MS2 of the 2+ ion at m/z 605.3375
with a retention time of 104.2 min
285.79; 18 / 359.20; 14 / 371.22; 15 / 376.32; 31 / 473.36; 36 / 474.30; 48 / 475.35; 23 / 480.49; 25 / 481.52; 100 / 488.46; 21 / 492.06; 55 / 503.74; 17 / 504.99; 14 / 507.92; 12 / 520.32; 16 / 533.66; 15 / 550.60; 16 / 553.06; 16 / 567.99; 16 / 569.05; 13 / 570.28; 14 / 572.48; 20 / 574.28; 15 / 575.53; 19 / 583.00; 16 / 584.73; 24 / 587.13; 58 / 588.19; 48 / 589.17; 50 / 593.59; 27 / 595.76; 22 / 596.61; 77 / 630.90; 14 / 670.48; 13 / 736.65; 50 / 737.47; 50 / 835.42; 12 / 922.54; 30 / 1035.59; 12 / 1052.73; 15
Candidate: [+229.1629]-EDLTYALR
Probability correct: 98%
Alternative assignments: none in contention
Modified residues: a TMT 6/10/11-plex tag on the N-terminus
Molecular formula: C51[13C]4H89N12[15N]O17
Theoretical neutral mass: 1208.6604 Da
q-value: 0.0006
Protein match: Ephrin type-B receptor 4 (EPHB4, P54760)
Residues whose order the peaks leave open: E1-D2, T4-A6
Peak annotations: 736.65 y_6; 474.30 b_2; 587.13 b_3; 922.54 b_6; 1035.59 b_7; 670.48 b_4-H2O; 359.20 y_3 or b_1; 596.61 parent-H2O 2+

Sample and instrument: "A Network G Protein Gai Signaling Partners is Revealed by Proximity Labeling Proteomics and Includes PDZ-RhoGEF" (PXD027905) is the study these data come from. The sample originates from Homo sapiens. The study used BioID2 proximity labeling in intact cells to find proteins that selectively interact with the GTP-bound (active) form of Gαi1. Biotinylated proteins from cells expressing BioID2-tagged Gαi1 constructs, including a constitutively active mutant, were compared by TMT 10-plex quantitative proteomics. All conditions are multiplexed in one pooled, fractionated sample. The digesting enzyme was trypsin. The instrument was Orbitrap Fusion, and the fragmentation method was CID. Low-resolution MS/MS; allow 0.5 m/z on fragment masses.